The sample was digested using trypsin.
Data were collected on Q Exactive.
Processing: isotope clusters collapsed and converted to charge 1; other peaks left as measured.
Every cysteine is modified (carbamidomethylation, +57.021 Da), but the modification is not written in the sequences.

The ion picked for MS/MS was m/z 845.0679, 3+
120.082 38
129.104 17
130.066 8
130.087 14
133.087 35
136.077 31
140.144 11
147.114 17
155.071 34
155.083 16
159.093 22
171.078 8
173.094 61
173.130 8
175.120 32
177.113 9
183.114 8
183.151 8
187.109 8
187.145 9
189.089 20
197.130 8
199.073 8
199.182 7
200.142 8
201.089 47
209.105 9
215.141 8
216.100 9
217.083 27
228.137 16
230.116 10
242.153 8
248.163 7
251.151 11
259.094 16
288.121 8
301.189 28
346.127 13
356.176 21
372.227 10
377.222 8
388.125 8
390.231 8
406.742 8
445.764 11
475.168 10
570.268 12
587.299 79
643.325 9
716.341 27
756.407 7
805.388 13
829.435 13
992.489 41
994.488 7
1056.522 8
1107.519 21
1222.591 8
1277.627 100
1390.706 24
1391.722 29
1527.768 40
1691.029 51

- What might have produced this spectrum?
  AESEEEIFAHLGLDYIEPWER
Posterior probability: 99%

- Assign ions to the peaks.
  * 1277.63 = y10
* 587.30 = y4
* 173.09 = a2
* 201.09 = b2
* 992.49 = y7
* 1527.77 = y12
* 120.08 = imm F
* 175.12 = y1
* 136.08 = imm Y
* 217.08 = internal ES
* 716.34 = y5
* 1390.71 = y11
* 159.09 = imm W
* 1107.52 = y8
* 356.18 = internal FAH
* 189.09 = internal ES-CO
* 259.09 = internal EE
* 346.13 = internal ESE
* 829.44 = y6
* 570.27 = y4-NH3
* 251.15 = internal HL
* 475.17 = internal ESEE
* 209.11 = internal AH
* 288.12 = b3
* 199.07 = internal ES-H2O
* 1222.59 = y20-H2O^2

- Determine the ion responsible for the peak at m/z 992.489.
  At m/z 992.489: y7, corresponding to the last 7 residues (YIEPWER), charge 1+.

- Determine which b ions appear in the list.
  b2 and b3.